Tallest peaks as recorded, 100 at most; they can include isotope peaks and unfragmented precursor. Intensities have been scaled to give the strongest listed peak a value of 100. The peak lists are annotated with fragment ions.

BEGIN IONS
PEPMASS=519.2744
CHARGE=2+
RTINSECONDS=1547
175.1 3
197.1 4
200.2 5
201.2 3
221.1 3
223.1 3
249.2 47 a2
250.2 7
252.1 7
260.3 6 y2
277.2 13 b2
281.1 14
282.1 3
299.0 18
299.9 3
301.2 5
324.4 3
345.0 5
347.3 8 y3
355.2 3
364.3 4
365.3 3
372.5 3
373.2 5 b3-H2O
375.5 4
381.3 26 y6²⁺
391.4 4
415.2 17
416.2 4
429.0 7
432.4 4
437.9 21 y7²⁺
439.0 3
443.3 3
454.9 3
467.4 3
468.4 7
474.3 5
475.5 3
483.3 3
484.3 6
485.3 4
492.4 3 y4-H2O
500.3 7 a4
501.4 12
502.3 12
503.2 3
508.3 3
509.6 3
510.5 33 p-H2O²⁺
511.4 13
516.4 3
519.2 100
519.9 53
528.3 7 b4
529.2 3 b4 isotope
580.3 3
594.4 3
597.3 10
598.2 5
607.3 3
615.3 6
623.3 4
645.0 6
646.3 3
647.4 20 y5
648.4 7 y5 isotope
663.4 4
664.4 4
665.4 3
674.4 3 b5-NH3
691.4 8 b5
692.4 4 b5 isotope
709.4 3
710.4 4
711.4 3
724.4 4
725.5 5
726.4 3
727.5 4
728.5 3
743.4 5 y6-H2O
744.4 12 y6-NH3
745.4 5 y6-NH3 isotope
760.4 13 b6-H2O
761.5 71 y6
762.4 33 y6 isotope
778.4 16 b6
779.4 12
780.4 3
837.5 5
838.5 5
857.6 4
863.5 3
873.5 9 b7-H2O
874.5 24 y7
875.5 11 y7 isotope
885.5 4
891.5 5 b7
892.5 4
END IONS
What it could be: {"YLNHYSIK": 0.99}
Modifications: none; Precursor mass error: +0.1 ppm; Matched intensity: 46%; Bonds covered: 7 of 7

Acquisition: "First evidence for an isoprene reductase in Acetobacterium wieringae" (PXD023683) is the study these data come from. The sample: organism: enrichment culture (Acetobacterium wieringae and Comamonas sp.); material: cells; medium: H2/bicarbonate minimal medium; treatment: no isoprene; time: 10 days. Proteins were subjected to digestion with trypsin. Run on Orbitrap Fusion Lumos, fragmented with HCD. MS2 resolution: low (0.5 m/z tolerance).